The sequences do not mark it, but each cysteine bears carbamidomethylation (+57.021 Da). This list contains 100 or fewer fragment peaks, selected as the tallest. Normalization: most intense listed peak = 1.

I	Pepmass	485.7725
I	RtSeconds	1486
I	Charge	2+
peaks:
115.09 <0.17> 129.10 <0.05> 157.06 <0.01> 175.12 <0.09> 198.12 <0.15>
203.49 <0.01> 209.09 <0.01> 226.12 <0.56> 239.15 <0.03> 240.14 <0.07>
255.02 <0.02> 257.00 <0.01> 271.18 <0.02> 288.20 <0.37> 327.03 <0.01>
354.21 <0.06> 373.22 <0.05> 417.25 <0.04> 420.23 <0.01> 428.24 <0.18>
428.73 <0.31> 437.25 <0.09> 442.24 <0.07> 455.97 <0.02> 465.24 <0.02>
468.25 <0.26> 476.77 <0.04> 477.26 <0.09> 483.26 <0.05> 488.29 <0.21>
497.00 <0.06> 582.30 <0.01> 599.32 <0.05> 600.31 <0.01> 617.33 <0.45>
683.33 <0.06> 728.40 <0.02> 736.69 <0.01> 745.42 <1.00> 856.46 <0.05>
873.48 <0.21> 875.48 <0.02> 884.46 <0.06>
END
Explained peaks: y1 (175.12) | a2 (198.12) | b2-NH3 (209.09) | b2 (226.12) | y2-NH3 (271.18) | y2 (288.20) | b3 (354.21) | y6^2 (373.22) | y3 (417.25) | y7-H2O^2 (428.24) | y7-NH3^2 (428.73) | y7^2 (437.25) | b4-H2O (465.24) | precursor-H2O^2 (476.77) | precursor-NH3^2 (477.26) | b4 (483.26) | y4 (488.29) | y5-H2O (599.32) | y5-NH3 (600.31) | y5 (617.33) | b6 (683.33) | y6-NH3 (728.40) | y6 (745.42) | y7-NH3 (856.46) | y7 (873.48)
Peptide matches:
  PQKEAELR (99%)
Mods: none; Precursor mass error: +6.3 ppm; Bonds covered: 7 of 7; Species: Homo sapiens; Neutral mass: 969.530 Da; Residues whose order the peaks leave open: none

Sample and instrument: The material is from Homo sapiens. Dissociation method: HCD.